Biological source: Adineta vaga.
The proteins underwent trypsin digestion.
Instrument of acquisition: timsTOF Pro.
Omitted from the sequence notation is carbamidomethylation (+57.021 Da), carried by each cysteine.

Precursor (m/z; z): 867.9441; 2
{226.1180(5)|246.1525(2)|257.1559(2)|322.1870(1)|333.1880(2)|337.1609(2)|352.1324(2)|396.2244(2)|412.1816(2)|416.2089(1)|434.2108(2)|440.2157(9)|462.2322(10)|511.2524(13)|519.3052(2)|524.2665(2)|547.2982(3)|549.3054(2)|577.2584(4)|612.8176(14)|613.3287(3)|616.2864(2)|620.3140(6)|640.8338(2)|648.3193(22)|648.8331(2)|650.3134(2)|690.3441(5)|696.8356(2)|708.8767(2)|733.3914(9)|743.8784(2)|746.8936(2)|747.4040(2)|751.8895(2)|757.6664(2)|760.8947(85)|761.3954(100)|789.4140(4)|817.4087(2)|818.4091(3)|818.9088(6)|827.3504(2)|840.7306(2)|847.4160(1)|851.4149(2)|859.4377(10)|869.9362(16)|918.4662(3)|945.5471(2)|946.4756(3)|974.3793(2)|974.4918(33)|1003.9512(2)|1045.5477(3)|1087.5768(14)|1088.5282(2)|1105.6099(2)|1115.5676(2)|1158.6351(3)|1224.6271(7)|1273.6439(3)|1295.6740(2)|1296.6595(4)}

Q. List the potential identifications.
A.
1) VDPQAHIGQVLDESAR, confident

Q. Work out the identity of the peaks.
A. 246.1525 -> y2 | 333.1880 -> y3 | 462.2322 -> y4 | 577.2584 -> y5 | 690.3441 -> y6 | 789.4140 -> y7 | 974.4918 -> y9 | 1087.5768 -> y10 | 1224.6271 -> y11 | 612.8176 -> y11 2+ | 1295.6740 -> y12 | 760.8947 -> y14 2+ | 440.2157 -> b4 | 511.2524 -> b5 | 648.3193 -> b6 | 761.3954 -> b7 | 818.4091 -> b8 | 946.4756 -> b9 | 1045.5477 -> b10 | 1158.6351 -> b11 | 1273.6439 -> b12 | 751.8895 -> y14-H2O 2+ | 620.3140 -> a6 | 859.4377 -> precursor-NH3 2+ | 226.1180 -> internal PQ | 322.1870 -> internal AHI | 337.1609 -> internal QAH | 412.1816 -> internal DPQA | 547.2982 -> internal PQAHI